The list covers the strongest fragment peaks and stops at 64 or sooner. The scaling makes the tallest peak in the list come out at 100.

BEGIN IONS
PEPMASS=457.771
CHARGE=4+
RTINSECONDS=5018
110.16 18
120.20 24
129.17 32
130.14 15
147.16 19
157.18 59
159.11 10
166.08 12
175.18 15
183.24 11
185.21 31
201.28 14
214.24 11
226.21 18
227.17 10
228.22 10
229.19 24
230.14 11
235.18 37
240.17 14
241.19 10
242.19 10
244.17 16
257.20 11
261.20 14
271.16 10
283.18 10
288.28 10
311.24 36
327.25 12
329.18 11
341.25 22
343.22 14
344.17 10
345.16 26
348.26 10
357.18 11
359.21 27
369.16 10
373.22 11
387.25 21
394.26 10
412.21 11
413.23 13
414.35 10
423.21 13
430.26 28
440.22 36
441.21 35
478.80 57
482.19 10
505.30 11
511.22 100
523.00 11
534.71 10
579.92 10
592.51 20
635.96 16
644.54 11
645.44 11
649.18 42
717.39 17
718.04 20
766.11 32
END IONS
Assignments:
- y1+, 147.16
- y2+, 261.20
- y10++, 592.51
- y11++, 649.18
- y12++, 717.39
- y12+++, 478.80
- y13++, 766.11
- y13+++, 511.22
- b2+, 185.21
- b6+, 645.44
- b11++, 635.96
- y1-H2O+, 129.17
- a2+, 157.18
- y2-NH3+ or y4++, 244.17
- y3-NH3+ or y9+++, 357.18
- imm H, 110.16
- imm W, 159.11
Matches:
1. LALPHLDAWRPAILNK (confidence 0.99)
Chemical formula: C86H138N24O20
Calculated mass: 1827.0519 Da
Explained intensity: 41%
Bonds covered: 8 of 15
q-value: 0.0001
Neutral mass: 1827.055 Da
Stretches of unproven order: L1-A2, D7-P11, A12-L14

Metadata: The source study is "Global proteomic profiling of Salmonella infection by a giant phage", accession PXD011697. Species sampled: Salmonella phage SPN3US. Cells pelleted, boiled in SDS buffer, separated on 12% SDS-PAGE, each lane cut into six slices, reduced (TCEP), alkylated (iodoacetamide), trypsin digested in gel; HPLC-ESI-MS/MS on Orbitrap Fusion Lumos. Recorded for this sample: material: cells; medium: M9CA medium with glucose. The proteins underwent trypsin digestion. For these measurements the instrument was Orbitrap Fusion Lumos. Fragment tolerance: 0.5 m/z.